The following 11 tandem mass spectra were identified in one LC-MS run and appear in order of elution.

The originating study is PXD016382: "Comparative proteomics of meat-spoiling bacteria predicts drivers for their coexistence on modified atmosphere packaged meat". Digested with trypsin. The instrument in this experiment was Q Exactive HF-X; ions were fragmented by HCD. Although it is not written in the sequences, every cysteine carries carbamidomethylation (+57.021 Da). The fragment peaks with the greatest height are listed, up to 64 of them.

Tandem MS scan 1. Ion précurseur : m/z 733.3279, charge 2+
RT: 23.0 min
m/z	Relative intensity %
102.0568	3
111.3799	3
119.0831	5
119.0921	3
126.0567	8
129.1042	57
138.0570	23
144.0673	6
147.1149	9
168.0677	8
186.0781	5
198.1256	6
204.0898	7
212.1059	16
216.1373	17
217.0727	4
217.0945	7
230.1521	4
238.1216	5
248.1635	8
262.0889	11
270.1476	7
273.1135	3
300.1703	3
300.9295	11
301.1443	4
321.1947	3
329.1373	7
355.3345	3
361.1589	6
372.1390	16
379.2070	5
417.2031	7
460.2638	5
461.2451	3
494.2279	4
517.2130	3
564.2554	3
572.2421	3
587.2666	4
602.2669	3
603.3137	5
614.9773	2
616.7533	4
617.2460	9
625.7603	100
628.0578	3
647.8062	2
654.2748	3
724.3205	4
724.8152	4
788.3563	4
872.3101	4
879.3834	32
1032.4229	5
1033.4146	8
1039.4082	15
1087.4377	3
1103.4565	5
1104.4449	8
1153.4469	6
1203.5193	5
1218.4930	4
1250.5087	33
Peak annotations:
- y1-H2O, 129.1042
- y1, 147.1149
- b2-H2O, 198.1256
- internal-PN, 212.1059
- b2, 216.1373
- y2-H2O, 230.1521
- y2, 248.1635
- internal-PNC, 372.1390
- y3, 379.2070
- y4, 494.2279
- b5, 587.2666
- y10-H2O 2+, 616.7533
- y10-NH3 2+, 617.2460
- y10 2+, 625.7603
- y5, 654.2748
- parent-H2O 2+, 724.3205
- parent-NH3 2+, 724.8152
- y7, 879.3834
- y8, 1039.4082
- b9, 1087.4377
- y9, 1153.4469
- b10, 1218.4930
- y10, 1250.5087
ID: SKPNCPQCDMTK
Assignment confidence: 99%
Formula: C57H96N18O21S3; Cleavages seen: 9 of 11

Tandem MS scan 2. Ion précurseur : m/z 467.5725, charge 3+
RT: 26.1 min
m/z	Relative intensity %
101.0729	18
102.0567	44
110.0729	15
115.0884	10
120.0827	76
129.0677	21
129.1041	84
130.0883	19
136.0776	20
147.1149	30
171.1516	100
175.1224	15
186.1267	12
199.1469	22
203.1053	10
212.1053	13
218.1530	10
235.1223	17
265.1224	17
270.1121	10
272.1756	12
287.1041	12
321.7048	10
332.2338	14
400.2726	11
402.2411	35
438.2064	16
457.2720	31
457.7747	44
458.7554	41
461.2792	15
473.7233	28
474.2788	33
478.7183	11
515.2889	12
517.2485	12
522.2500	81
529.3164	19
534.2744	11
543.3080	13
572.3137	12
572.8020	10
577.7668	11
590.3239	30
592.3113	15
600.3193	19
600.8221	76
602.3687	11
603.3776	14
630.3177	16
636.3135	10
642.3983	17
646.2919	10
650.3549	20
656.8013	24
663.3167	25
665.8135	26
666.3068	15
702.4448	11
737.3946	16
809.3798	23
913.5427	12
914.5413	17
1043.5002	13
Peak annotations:
- imm E, 102.0567
- imm F, 120.0827
- y1-H2O, 129.1041
- y1-NH3, 130.0883
- imm Y, 136.0776
- y1, 147.1149
- y3, 332.2338
- y4, 461.2792
- b5-NH3, 517.2485
- b5, 534.2744
- y5-H2O, 572.3137
- y5, 590.3239
- y11 2+, 636.3135
- b6-NH3, 646.2919
- b6, 663.3167
- y6, 737.3946
ID: KYGANEFEEGKK picked at isotope +1
Assignment confidence: 99%
Formula: C62H94N16O21; Cleavages seen: 7 of 11

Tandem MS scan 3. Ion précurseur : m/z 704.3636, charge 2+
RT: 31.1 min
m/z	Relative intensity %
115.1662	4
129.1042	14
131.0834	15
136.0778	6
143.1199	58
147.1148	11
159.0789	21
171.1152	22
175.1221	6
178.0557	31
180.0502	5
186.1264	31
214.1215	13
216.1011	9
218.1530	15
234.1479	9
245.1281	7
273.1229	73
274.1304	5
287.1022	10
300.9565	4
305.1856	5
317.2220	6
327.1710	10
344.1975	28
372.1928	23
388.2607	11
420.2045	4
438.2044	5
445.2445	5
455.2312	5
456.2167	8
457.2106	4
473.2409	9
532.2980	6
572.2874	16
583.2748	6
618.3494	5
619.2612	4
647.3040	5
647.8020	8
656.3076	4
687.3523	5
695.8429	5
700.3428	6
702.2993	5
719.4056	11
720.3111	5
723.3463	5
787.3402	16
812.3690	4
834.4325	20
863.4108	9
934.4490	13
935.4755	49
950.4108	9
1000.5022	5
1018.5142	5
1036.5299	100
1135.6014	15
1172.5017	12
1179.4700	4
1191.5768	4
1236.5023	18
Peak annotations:
- y1-H2O, 129.1042
- a2, 131.0834
- internal-AV-CO, 143.1199
- y1, 147.1148
- b2, 159.0789
- internal-AV, 171.1152
- internal-NV-CO, 186.1264
- internal-NV, 214.1215
- y2, 218.1530
- a3, 245.1281
- b3, 273.1229
- y3, 317.2220
- a4, 344.1975
- b4, 372.1928
- y4, 388.2607
- a5, 445.2445
- b5-H2O, 455.2312
- b5-NH3, 456.2167
- b5, 473.2409
- y6, 618.3494
- parent-NH3 2+, 695.8429
- y7, 719.4056
- y8, 834.4325
- y9, 935.4755
- y10-H2O, 1018.5142
- y10, 1036.5299
- y11, 1135.6014
ID: SANVTTDTTEAVAK
Assignment confidence: 99%
Formula: C57H98N16O25; Cleavages seen: 11 of 13

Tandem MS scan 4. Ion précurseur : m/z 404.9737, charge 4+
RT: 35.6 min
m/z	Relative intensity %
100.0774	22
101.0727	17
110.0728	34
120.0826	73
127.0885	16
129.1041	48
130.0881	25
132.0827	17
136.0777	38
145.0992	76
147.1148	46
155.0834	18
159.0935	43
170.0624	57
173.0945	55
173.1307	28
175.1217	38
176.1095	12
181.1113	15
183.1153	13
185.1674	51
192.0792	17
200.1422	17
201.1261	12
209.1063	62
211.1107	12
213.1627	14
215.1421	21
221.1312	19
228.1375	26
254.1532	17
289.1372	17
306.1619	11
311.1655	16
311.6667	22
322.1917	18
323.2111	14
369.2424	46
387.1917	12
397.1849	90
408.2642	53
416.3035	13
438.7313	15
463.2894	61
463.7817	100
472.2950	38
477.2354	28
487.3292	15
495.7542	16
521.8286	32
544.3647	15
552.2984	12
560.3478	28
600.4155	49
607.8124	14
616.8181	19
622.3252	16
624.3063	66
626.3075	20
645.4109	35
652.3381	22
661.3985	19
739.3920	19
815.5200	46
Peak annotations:
- imm H, 110.0728
- y1, 175.1217
- a2, 185.1674
- b2, 213.1627
- y7 2+, 438.7313
- y8 2+, 495.7542
- y9 2+, 552.2984
- y10-H2O 2+, 607.8124
- y10 2+, 616.8181
- y5, 626.3075
- y11 2+, 652.3381
- y6, 739.3920
ID: VLTAEINHLNEHAR
Assignment confidence: 90%
Formula: C69H113N23O22; Cleavages seen: 9 of 13

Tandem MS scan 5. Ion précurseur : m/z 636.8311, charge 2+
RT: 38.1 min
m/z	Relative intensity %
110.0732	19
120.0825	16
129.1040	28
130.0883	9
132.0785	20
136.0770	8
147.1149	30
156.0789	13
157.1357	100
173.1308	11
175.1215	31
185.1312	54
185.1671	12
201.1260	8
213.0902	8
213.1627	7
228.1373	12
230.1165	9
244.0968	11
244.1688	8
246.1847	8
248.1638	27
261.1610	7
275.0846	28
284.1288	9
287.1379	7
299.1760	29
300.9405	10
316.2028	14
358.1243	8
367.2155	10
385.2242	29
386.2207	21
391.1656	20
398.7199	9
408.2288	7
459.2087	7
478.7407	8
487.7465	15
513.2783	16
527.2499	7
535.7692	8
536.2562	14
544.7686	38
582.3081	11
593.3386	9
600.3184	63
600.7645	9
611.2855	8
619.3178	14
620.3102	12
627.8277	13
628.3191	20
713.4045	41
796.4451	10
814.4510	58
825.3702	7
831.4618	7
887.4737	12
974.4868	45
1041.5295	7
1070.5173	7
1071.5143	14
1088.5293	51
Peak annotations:
- imm H, 110.0732
- y1-H2O, 129.1040
- y1-NH3, 130.0883
- y1, 147.1149
- a2, 157.1357
- internal-IS-CO, 173.1308
- b2, 185.1312
- internal-IS, 201.1260
- internal-LN, 228.1373
- y2, 248.1638
- internal-NC, 275.0846
- b3, 299.1760
- y3-H2O, 367.2155
- y3, 385.2242
- b4, 459.2087
- y8-H2O 2+, 478.7407
- y8 2+, 487.7465
- y9-H2O 2+, 535.7692
- y9-NH3 2+, 536.2562
- y9 2+, 544.7686
- y5-H2O, 582.3081
- y5, 600.3184
- parent-H2O 2+, 627.8277
- parent-NH3 2+, 628.3191
- y6, 713.4045
- y7-H2O, 796.4451
- y7, 814.4510
- y8, 974.4868
- y9-H2O, 1070.5173
- y9, 1088.5293
ID: ALNCTISQHTK
Assignment confidence: 99%
Formula: C52H89N17O18S; Cleavages seen: 8 of 10

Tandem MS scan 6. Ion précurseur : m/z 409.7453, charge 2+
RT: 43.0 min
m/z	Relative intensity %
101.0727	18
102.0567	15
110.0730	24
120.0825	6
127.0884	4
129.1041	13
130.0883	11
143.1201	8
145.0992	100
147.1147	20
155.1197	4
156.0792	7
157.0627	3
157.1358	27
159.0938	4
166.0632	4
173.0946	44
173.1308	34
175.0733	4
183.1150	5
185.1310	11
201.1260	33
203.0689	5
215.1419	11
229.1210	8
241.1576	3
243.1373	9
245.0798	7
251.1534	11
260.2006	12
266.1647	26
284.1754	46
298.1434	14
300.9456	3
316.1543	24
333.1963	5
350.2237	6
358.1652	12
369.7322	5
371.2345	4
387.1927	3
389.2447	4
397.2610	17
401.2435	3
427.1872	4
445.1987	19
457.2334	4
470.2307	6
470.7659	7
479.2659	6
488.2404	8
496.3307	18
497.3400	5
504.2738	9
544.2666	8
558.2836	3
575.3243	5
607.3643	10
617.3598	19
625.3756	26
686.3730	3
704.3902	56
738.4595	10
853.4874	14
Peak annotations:
- imm E, 102.0567
- y1-H2O, 129.1041
- y1-NH3, 130.0883
- y1, 147.1147
- a2, 173.1308
- b2-H2O, 183.1150
- b2, 201.1260
- y2, 260.2006
- internal-SLD-H2O, 298.1434
- internal-SLD, 316.1543
- internal-LDE, 358.1652
- y3-H2O, 371.2345
- y3, 389.2447
- internal-SLDE, 445.1987
- y4, 504.2738
- b5, 558.2836
- y5, 617.3598
- y6, 704.3902
ID: ISLDEIK picked at isotope +1
Assignment confidence: 90%
Could also be: ISIDELK picked at isotope +1 (prob. 5%)
I/L variants: identical fragment masses.
Formula: C36H64N8O13; Cleavages seen: 6 of 6

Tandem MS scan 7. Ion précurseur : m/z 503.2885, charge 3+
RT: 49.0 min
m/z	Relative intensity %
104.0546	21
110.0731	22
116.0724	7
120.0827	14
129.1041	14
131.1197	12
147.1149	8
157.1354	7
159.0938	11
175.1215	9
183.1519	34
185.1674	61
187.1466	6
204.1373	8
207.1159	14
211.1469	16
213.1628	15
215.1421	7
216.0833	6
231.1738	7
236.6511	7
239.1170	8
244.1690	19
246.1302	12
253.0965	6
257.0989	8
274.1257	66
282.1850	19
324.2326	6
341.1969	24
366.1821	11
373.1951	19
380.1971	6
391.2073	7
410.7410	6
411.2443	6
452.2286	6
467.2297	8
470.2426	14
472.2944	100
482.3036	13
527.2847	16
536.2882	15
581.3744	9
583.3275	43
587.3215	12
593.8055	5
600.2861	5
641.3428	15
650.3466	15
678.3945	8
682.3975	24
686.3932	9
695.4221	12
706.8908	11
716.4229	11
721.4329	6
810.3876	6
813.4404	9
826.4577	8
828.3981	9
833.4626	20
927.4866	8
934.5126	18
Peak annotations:
- imm M, 104.0546
- imm H, 110.0731
- y1-H2O, 129.1041
- y1, 147.1149
- a2, 183.1519
- y2, 204.1373
- b2, 211.1469
- b3, 324.2326
- y3, 341.1969
- internal-IEH, 380.1971
- y4-H2O, 452.2286
- y4, 470.2426
- b5, 482.3036
- b6, 581.3744
- y5, 583.3275
- b7-NH3, 678.3945
- y6, 682.3975
- b7, 695.4221
- y7, 813.4404
- b8, 826.4577
- y8, 927.4866
ID: PILTGVNMVIEHGK
Assignment confidence: 99%
Formula: C67H114N18O19S; Cleavages seen: 11 of 13

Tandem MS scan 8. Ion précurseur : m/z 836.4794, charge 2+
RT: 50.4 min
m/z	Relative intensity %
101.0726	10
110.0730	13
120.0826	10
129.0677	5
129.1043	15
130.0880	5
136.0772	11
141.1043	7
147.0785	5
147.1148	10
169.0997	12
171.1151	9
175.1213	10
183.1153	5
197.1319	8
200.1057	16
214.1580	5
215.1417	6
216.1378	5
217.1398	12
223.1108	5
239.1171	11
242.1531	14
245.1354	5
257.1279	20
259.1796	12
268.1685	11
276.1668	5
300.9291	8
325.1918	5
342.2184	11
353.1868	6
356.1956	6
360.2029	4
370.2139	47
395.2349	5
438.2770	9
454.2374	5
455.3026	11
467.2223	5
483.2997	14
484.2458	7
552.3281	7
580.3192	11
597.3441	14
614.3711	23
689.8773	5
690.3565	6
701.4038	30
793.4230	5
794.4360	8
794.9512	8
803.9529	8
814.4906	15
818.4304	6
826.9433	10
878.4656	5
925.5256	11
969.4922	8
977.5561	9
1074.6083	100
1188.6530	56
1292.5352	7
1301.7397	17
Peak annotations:
- imm Q, 101.0726
- internal-GA, 129.0677
- imm Y, 136.0772
- b2, 171.1151
- y1, 175.1213
- internal-AQ, 200.1057
- a3, 214.1580
- b3, 242.1531
- internal-GAQ, 257.1279
- y2, 276.1668
- internal-INP, 325.1918
- a4, 342.2184
- b4-NH3, 353.1868
- internal-QIN, 356.1956
- b4, 370.2139
- a5, 455.3026
- b5, 483.2997
- b6-NH3, 580.3192
- b6, 597.3441
- y5, 614.3711
- y6, 701.4038
- y7, 814.4906
- y8, 977.5561
- y9, 1074.6083
- y10, 1188.6530
- y11, 1301.7397
ID: IGAQINPYLSPIQTR picked at isotope +1
Assignment confidence: 99%
Formula: C75H123N21O22; Cleavages seen: 11 of 14

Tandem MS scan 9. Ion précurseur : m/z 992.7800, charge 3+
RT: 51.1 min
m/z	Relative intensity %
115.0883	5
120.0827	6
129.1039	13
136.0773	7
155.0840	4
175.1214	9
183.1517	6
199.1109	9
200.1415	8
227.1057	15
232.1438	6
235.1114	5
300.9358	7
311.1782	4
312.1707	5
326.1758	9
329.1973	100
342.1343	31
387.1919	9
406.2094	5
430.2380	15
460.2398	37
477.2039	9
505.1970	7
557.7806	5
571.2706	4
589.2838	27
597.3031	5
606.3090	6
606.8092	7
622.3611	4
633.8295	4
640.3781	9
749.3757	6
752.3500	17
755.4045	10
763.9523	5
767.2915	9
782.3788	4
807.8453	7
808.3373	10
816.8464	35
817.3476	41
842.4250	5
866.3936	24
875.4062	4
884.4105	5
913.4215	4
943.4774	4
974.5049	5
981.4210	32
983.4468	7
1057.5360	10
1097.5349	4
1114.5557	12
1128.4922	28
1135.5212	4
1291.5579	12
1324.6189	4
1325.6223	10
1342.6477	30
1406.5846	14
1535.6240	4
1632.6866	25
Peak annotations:
- imm F, 120.0827
- imm Y, 136.0773
- internal-GP, 155.0840
- y1, 175.1214
- internal-TP, 199.1109
- b2, 200.1415
- internal-PE, 227.1057
- y2, 232.1438
- b3-H2O, 311.1782
- y3-NH3, 312.1707
- internal-PID, 326.1758
- y3, 329.1973
- internal-PED, 342.1343
- b4, 430.2380
- y4, 460.2398
- internal-PEDY, 505.1970
- b11 2+, 557.7806
- y5-H2O, 571.2706
- y5, 589.2838
- b12-H2O 2+, 597.3031
- b12 2+, 606.3090
- b12 2+ isotope, 606.8092
- b6-H2O, 622.3611
- b6, 640.3781
- y6, 752.3500
- b7, 755.4045
- y13-H2O 2+, 807.8453
- y13-NH3 2+, 808.3373
- y13 2+, 816.8464
- y13 2+ isotope, 817.3476
- y7, 866.3936
- b9, 943.4774
- y8, 981.4210
- b10, 1057.5360
- b11-NH3, 1097.5349
- b11, 1114.5557
- y9, 1128.4922
- y10, 1291.5579
- b13-NH3, 1325.6223
- b13, 1342.6477
- y11, 1406.5846
- y12, 1535.6240
- y13, 1632.6866
ID: AKETPIDSTNGPMPEDYFDNYEMPGR picked at isotope +2
Assignment confidence: 99%
Formula: C128H188N32O46S2; Cleavages seen: 21 of 25

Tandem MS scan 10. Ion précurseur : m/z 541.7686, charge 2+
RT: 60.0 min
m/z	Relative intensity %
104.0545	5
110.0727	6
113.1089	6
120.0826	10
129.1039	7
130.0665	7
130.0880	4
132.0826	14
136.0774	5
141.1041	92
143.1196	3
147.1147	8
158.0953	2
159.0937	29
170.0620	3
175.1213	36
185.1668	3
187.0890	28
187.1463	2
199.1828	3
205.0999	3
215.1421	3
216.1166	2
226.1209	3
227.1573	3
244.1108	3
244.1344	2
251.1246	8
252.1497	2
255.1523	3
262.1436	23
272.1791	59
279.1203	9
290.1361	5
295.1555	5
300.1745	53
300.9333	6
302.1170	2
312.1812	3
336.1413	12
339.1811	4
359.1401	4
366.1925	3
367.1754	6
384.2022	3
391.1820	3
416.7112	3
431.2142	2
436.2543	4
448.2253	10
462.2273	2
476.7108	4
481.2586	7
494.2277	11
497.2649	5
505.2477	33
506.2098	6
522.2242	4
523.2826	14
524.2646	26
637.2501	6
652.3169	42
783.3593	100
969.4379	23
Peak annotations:
- imm M, 104.0545
- imm F, 120.0826
- y1-H2O, 129.1039
- y1-NH3, 130.0880
- y1, 147.1147
- imm W, 159.0937
- internal-FG, 205.0999
- internal-GW-CO, 216.1166
- internal-GW, 244.1108
- y2-H2O, 244.1344
- internal-MF-CO, 251.1246
- y2, 262.1436
- a2, 272.1791
- internal-MF, 279.1203
- b2, 300.1745
- internal-WD, 302.1170
- internal-MFG, 336.1413
- internal-GWD, 359.1401
- internal-FGW, 391.1820
- b3, 431.2142
- y3, 448.2253
- y7-NH3 2+, 476.7108
- y4, 505.2477
- internal-FGWD, 506.2098
- internal-WMFG, 522.2242
- y5, 652.3169
- y6, 783.3593
- y7, 969.4379
ID: LWMFGWDK
Assignment confidence: 99%
Formula: C54H71N11O11S; Cleavages seen: 7 of 7

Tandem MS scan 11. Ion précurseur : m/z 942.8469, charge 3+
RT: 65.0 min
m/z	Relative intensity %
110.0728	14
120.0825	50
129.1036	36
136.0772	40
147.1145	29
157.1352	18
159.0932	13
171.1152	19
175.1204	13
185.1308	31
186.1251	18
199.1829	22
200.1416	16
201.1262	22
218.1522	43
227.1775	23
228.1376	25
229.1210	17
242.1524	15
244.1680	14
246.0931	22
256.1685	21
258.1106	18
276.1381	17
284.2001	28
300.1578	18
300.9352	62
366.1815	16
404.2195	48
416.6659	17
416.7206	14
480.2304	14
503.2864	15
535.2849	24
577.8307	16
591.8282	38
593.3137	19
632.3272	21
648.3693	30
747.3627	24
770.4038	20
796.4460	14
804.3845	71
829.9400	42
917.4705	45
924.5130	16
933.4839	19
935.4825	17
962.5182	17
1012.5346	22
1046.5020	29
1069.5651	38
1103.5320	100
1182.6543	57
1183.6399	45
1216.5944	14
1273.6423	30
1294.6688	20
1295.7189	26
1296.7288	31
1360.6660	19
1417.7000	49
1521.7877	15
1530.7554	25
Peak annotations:
- y1-H2O, 129.1036
- y1, 147.1145
- internal-GI, 171.1152
- internal-LI-CO, 199.1829
- y2-H2O, 200.1416
- y2-NH3, 201.1262
- y2, 218.1522
- internal-LI, 227.1775
- internal-GLG, 228.1376
- internal-VE, 229.1210
- internal-GEA, 258.1106
- internal-IGL, 284.2001
- internal-GIE, 300.1578
- y4, 404.2195
- y5, 503.2864
- b10 2+, 535.2849
- b11 2+, 591.8282
- y6, 632.3272
- b12 2+, 648.3693
- y7, 747.3627
- b7, 770.4038
- b16-H2O 2+, 796.4460
- y8, 804.3845
- y9, 917.4705
- b9, 1012.5346
- y10, 1046.5020
- b10, 1069.5651
- y11, 1103.5320
- b11, 1182.6543
- y12, 1216.5944
- y13, 1273.6423
- b12, 1295.7189
- b12 isotope, 1296.7288
- y14, 1360.6660
- y15, 1417.7000
- y16, 1530.7554
ID: KQGIEDVEIGLILGSGLGELGDEVGEAK picked at isotope +1
Assignment confidence: 99%
Formula: C122H205N31O45; Cleavages seen: 19 of 27